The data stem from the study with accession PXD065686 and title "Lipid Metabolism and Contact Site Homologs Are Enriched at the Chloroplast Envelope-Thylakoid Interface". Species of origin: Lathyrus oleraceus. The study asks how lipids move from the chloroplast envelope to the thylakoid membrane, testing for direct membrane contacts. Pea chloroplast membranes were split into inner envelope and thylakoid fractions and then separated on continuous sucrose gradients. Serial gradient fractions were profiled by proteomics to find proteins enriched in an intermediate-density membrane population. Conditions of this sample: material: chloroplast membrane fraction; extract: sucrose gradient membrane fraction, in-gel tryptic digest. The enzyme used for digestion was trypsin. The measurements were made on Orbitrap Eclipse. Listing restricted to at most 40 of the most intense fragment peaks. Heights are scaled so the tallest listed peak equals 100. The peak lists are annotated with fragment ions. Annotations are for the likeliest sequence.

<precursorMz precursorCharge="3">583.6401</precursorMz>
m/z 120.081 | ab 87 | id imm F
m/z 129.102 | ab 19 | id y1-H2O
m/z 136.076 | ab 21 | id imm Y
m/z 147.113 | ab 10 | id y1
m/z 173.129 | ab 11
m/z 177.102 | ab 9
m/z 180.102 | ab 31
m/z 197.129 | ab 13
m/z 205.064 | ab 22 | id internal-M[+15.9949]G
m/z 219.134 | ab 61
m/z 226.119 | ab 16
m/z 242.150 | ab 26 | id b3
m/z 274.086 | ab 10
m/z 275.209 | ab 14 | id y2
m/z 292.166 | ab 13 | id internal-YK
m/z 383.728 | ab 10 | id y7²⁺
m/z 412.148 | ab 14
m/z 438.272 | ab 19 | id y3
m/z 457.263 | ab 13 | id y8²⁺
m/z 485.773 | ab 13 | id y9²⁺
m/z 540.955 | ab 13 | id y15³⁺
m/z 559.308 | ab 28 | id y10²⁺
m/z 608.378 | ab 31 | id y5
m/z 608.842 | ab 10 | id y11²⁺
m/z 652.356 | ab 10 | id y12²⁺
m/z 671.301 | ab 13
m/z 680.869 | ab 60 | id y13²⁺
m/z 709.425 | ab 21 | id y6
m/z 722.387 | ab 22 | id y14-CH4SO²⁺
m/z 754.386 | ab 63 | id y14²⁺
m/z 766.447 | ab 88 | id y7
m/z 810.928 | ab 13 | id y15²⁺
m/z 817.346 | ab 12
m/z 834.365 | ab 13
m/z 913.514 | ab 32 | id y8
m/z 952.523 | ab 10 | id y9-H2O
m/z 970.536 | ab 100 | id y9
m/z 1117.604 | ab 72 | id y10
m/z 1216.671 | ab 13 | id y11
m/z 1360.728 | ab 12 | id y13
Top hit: GALM[+15.9949]GSVFGFGTGLYKK
Certainty: very high, 99%
Alternatives: none
PTMs: oxidation on M4
Calculated mass: 1747.8967 Da
Error: +1.0 ppm
Matched intensity: 81%
Backbone bonds with an ion: 14 of 16
Protein: Uncharacterized protein (KIW84_020287, A0A9D4Y4L1)
Position in protein: 47-63
Organism: Pisum sativum
Neutral mass: 1747.898 Da
Residues whose order the peaks leave open: G1-A2, G13-L14